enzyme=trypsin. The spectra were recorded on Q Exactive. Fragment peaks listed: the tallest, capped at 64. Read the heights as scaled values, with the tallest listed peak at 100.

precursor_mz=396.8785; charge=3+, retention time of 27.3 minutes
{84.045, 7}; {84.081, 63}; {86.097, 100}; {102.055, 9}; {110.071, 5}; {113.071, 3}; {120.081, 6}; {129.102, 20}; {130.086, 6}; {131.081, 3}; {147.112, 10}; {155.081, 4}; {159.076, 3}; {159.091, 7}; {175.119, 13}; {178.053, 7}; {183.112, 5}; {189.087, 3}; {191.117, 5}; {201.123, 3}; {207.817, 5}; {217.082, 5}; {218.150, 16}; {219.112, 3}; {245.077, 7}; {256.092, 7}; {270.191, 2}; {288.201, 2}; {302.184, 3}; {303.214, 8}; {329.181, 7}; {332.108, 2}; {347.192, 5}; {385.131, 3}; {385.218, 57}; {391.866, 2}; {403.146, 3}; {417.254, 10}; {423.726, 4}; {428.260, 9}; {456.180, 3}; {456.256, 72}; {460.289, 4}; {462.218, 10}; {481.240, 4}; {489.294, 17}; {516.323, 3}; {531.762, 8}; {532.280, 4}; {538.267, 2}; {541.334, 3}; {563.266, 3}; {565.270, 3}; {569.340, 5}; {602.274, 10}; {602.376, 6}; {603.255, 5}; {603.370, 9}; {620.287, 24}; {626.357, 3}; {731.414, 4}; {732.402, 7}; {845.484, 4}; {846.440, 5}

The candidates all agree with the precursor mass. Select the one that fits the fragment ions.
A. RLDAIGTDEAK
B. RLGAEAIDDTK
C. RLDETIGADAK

A, that is, RLDAIGTDEAK. b and y ions matched to peaks: 11 for A, 2 for B and 4 for C.

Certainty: confident
Explained peaks: 84.05 -> imm E-H2O, 84.08 -> imm K-NH3, 86.10 -> imm L/I, 102.06 -> imm E, 129.10 -> y1-H2O, 130.09 -> y1-NH3, 131.08 -> internal GT-CO, 147.11 -> y1, 159.08 -> internal GT, 189.09 -> internal TD-CO, 201.12 -> y2-NH3, 217.08 -> internal TD, 218.15 -> y2, 245.08 -> internal DE, 270.19 -> b2, 329.18 -> y3-H2O, 347.19 -> y3, 385.22 -> b3, 403.15 -> internal GTDE, 428.26 -> a4, 456.26 -> b4, 462.22 -> y4, 563.27 -> y5, 569.34 -> b5, 602.27 -> y6-H2O, 603.26 -> y6-NH3, 620.29 -> y6, 626.36 -> b6